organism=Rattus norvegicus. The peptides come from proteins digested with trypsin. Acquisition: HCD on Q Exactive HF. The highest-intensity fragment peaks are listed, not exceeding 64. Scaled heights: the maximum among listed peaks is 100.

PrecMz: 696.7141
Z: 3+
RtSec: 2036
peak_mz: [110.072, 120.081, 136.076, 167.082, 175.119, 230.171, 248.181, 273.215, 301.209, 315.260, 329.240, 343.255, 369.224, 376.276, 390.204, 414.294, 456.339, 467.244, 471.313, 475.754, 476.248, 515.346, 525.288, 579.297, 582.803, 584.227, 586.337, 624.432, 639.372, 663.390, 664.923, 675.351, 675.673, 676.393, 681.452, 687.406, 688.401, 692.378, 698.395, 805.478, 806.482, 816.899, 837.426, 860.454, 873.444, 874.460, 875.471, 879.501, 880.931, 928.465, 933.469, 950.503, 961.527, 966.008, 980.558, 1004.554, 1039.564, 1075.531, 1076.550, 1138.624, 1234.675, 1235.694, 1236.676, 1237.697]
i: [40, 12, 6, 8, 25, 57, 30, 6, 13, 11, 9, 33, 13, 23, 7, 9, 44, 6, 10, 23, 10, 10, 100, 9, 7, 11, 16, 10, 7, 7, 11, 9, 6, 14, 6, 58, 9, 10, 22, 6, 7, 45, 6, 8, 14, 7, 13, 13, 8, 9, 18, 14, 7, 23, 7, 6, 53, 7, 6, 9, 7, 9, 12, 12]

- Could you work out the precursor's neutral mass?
  Using (m/z − 1.00728) × 3, the mass is 2087.120 Da.

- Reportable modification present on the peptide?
  Yes, report a TMT 6/10/11-plex tag on the N-terminus and carbamidomethylation on C12.

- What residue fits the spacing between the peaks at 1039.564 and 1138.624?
  For a gap of 99.060, the match is valine (V), with residue mass 99.068.

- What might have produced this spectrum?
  {"(tmt)-LLPAGGGEDVPC(cam)PARPPR": "99%"}

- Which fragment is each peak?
  175.119 = y1, 230.171 = tag ion, 315.260 = a1, 343.255 = b1, 369.224 = y3, 456.339 = b2, 467.244 = y8-NH3++, 475.754 = y8++, 525.288 = y9++, 582.803 = y10++, 624.432 = b4, 676.393 = y6-NH3, 681.452 = b5, 816.899 = y16++, 860.454 = b15++, 873.444 = y17++, 933.469 = y8-NH3, 950.503 = y8, 1039.564 = b9, 1138.624 = b10, 1235.694 = b11
Likely co-fragmented peptide: (tmt)-YVYDSAFHPDTGEK(tmt)/3 at m/z 696.36, with 376.276 = y1, 663.390 = y4, 875.471 = y6, 928.465 = b6, 1075.531 = b7